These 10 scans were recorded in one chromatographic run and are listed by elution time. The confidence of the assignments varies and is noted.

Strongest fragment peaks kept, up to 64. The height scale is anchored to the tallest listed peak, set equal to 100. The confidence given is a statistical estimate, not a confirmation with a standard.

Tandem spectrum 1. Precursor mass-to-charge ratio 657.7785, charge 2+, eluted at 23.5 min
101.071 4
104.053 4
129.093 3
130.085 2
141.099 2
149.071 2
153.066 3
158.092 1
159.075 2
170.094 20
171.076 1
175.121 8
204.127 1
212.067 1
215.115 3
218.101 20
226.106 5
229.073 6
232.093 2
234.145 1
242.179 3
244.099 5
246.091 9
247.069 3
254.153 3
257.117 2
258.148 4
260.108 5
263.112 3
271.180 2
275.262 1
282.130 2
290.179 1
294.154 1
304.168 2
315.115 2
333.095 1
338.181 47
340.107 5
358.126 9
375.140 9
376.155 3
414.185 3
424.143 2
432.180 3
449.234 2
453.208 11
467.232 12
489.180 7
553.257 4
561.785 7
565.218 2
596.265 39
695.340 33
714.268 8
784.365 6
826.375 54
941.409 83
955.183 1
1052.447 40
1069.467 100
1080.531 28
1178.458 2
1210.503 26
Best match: no peptide assigned
Precursor neutral mass: 1313.542 Da

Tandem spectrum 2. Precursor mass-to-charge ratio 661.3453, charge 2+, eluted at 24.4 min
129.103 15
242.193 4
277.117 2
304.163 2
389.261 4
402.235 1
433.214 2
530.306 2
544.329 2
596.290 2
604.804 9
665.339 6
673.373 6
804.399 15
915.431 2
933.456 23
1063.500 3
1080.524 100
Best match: IKFEME[+14.0157]QNLR
How sure: more likely than not
Other possibilities: IKFEMEQNLR[+14.0157], less likely
Same sequence; the site is what is uncertain.
Precursor neutral mass: 1320.676 Da
Assignments for the first candidate: y(8) at 1080.524, y(7) at 933.456, y(6) at 804.399, y(9)^2+ at 604.804, y(5) at 673.373, b(2) at 242.193, b(3) at 389.261, y(8)-NH3 at 1063.500, y(7)-H2O at 915.431, y(9)-NH3^2+ at 596.290, y(4) at 530.306

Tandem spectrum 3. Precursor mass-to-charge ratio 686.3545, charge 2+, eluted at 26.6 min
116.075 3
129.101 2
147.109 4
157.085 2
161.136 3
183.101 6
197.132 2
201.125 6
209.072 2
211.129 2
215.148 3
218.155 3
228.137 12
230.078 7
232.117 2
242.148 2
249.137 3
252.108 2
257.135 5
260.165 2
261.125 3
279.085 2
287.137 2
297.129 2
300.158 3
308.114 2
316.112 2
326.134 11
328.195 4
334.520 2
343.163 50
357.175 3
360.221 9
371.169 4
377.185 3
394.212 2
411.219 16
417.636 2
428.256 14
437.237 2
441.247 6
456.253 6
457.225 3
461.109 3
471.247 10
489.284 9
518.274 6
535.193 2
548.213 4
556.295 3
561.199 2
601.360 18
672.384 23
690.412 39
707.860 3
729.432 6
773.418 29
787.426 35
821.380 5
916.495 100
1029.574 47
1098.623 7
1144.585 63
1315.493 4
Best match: no confident match
Precursor neutral mass: 1370.694 Da

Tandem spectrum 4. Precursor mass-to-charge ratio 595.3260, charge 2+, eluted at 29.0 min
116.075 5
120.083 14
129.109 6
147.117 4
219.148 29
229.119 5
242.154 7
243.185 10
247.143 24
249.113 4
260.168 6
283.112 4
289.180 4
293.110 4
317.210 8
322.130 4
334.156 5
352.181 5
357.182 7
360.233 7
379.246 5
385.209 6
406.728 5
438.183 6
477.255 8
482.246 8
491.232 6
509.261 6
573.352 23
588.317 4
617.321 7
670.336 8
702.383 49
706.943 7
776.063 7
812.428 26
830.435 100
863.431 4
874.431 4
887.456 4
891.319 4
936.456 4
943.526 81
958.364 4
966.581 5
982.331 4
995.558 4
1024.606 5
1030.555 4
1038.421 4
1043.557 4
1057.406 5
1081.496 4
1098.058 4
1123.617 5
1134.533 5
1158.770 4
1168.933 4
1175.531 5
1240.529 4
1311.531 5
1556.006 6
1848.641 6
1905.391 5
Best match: VFLQELE[+14.0157]AAR
How sure: about even
Other possibilities: VFLQE[+14.0157]LEAAR, less likely; VFLQELEAAR[+14.0157], less likely
Same sequence; the site is what is uncertain.
Precursor neutral mass: 1188.637 Da
Assignments for the first candidate: y(7) at 830.435, y(8) at 943.526, y(6) at 702.383, a(2) at 219.148, y(7)-H2O at 812.428, b(2) at 247.143, immonium F at 120.083, b(5) at 617.321, b(3) at 360.233

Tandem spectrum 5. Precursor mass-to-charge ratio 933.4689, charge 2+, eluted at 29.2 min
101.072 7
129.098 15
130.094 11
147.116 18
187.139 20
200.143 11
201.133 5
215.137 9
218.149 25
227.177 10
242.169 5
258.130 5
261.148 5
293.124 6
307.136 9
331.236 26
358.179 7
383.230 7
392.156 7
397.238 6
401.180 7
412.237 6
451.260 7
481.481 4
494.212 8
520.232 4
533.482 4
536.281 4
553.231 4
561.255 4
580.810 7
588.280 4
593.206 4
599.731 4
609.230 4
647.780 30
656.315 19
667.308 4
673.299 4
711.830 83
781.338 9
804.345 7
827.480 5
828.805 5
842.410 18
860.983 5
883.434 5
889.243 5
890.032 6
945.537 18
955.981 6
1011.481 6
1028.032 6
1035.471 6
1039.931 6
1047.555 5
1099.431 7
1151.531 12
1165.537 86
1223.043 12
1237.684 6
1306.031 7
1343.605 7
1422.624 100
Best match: no confident match
Precursor neutral mass: 1864.923 Da

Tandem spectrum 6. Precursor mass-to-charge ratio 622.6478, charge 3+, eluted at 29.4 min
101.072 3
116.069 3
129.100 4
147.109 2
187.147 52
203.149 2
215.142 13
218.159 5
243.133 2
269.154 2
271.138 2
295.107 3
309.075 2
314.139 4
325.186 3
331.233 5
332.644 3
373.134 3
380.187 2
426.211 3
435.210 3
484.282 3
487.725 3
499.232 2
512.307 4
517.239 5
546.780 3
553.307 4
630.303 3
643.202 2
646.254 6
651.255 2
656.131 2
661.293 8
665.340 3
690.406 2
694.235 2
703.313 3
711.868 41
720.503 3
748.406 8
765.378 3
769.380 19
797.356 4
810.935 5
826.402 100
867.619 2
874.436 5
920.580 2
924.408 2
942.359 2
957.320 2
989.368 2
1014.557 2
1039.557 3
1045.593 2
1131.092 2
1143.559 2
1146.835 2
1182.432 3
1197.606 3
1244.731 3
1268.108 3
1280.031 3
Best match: TLNDMRQE[+14.0157]YEQLIAK
How sure: less likely
Other possibilities: TLNDMRQEYE[+14.0157]QLIAK, less likely; TLNDMR[+14.0157]QEYEQLIAK, less likely
Same sequence; the site is what is uncertain.
Precursor neutral mass: 1864.922 Da
Assignments for the first candidate: y(13)^2+ at 826.402, y(11)^2+ at 711.868, y(12)^2+ at 769.380, y(14)-NH3^2+ at 874.436, y(3) at 331.233, y(1)-H2O at 129.100, y(1) at 147.109

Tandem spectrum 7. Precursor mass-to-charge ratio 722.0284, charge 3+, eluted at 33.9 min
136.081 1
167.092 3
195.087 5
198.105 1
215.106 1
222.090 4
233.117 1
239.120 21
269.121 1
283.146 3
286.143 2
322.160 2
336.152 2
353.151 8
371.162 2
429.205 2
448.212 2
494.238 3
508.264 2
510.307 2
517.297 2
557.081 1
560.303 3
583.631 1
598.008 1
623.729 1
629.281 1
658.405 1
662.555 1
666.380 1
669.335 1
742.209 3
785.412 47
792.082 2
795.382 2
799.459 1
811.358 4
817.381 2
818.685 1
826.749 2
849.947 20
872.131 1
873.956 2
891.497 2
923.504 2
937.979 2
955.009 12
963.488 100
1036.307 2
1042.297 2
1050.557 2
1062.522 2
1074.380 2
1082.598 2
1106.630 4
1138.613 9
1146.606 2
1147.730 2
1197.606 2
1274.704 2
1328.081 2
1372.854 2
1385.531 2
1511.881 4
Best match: THNLEPYFESFINNLR[+14.0157]R
How sure: less likely
Other possibilities: none close
Precursor neutral mass: 2163.063 Da
Assignments: y(15)^2+ at 963.488, y(12)^2+ at 785.412, y(13)^2+ at 849.947, b(3) at 353.151, y(8)^2+ at 517.297

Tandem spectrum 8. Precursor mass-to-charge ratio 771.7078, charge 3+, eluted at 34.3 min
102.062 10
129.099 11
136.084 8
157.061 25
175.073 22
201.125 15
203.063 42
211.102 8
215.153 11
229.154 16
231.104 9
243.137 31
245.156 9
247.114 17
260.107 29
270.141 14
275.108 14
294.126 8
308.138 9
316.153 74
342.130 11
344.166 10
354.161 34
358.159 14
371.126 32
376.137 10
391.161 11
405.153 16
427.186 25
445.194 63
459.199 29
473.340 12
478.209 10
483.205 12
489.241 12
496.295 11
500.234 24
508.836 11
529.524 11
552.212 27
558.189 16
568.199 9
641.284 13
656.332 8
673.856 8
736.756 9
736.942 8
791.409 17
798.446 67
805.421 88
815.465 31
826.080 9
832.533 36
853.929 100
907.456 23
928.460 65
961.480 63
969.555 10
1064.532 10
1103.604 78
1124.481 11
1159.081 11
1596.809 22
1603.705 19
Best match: SDLEMQYETLQEELMALK[+14.0157]K
How sure: less likely
Other possibilities: SDLEMQYETLQE[+14.0157]ELMALKK, less likely
Same sequence; the site is what is uncertain.
Precursor neutral mass: 2312.102 Da
Assignments for the first candidate: y(13)^2+ at 805.421, y(9) at 1103.604, b(3) at 316.153, b(4) at 445.194, b(2) at 203.063, b(4)-H2O at 427.186, internal-LQEE at 500.234, a(2) at 175.073, internal-DLE at 358.159, y(4) at 473.340

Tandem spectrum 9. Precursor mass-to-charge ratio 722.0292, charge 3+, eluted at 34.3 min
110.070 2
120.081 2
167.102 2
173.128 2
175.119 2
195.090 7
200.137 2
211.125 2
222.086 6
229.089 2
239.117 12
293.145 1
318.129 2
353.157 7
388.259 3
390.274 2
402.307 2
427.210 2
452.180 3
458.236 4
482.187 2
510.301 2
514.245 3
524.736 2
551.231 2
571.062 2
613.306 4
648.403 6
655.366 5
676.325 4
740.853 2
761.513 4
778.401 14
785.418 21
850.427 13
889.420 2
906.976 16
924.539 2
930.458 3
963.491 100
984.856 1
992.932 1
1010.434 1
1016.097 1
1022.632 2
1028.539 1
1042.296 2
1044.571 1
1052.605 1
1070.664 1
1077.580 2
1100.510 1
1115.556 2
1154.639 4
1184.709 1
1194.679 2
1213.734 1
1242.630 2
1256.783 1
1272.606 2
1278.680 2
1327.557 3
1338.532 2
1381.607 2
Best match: THNLE[+14.0157]PYFESFINNLRR
How sure: less likely
Other possibilities: THNLEPYFE[+14.0157]SFINNLRR, less likely
Same sequence; the site is what is uncertain.
Precursor neutral mass: 2163.066 Da
Assignments for the first candidate: y(15)^2+ at 963.491, y(12)^2+ at 778.401, b(2) at 239.117, b(3) at 353.157, y(5)-NH3 at 655.366, immonium H at 110.070, y(10)-NH3 at 1278.680, immonium F at 120.081, y(1) at 175.119

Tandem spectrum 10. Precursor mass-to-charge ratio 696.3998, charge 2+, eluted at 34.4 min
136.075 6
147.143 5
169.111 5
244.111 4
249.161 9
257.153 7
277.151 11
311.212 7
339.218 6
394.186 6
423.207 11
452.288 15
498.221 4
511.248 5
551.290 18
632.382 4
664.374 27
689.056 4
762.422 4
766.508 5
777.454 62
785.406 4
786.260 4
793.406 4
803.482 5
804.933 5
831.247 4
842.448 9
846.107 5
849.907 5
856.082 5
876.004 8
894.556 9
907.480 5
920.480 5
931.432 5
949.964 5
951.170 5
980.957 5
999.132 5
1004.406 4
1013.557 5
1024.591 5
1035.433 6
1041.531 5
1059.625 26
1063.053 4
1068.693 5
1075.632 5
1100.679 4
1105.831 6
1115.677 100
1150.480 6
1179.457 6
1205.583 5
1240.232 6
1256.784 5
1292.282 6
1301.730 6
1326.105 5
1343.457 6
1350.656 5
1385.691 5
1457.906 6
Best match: YLGPAILLQAYR[+14.0157]
How sure: less likely
Other possibilities: none close
Precursor neutral mass: 1390.785 Da
Assignments: y(6) at 777.454, y(5) at 664.374, y(4) at 551.290, b(2) at 277.151, a(2) at 249.161, immonium Y at 136.075

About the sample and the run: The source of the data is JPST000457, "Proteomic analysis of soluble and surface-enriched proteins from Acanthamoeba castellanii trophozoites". Sample details: organism: Acanthamoeba castellanii; material: trophozoite cells; method: SDS-PAGE gel bands, nanoESI LC-MS/MS. Digestion of the proteins employed trypsin.